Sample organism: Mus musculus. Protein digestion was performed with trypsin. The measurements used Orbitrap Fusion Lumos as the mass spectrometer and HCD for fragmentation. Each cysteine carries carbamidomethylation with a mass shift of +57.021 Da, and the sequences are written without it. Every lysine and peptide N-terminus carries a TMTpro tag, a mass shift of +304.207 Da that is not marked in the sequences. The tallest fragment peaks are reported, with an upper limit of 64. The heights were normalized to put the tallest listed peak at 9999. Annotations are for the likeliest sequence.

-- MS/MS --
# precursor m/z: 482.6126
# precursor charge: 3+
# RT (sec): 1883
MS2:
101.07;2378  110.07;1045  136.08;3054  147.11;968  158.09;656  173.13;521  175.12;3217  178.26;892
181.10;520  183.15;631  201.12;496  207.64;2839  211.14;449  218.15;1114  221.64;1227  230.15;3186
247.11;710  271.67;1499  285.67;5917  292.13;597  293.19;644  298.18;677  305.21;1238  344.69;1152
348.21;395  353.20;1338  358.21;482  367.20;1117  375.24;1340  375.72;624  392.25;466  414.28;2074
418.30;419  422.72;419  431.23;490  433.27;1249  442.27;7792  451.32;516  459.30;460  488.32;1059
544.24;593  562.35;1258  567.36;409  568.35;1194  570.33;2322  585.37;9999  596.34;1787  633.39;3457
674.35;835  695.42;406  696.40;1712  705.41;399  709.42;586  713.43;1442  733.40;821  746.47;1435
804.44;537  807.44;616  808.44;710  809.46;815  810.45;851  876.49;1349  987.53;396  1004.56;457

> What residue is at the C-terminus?
R = arginine.

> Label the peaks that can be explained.
ion	m/z
immonium Q	101.07
immonium H	110.07
immonium Y	136.08
y1-NH3	158.09
internal-LS-CO	173.13
y1	175.12
internal-PL-CO	183.15
internal-LS	201.12
internal-PL	211.14
b1++	221.64
b2++	285.67
internal-QY	292.13
y5++	293.19
internal-PLS	298.18
whole tag	305.21
y6-H2O++	348.21
y3-NH3	358.21
b3++	367.20
y3	375.24
a1	414.28
b4-NH3++	422.72
b4++	431.23
b1	442.27
y4	488.32
y5-H2O	567.36
y5-NH3	568.35
b2	570.33
y5	585.37
y6-H2O	695.42
y6-NH3	696.40
a3	705.41
y6	713.43
b3	733.40
y7	876.49
y8-NH3	987.53
y8	1004.56

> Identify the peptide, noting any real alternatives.
HQYQPLSLR
ID confidence: very strong, 99%
Lower-ranked matches: nothing close

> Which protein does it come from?
Large ribosomal subunit protein uL15m (Mrpl15, Q9CPR5), residues 90 to 98.

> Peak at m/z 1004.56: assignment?
That peak, m/z 1004.56, is y8: the last 8 residues (QYQPLSLR), charge 1+.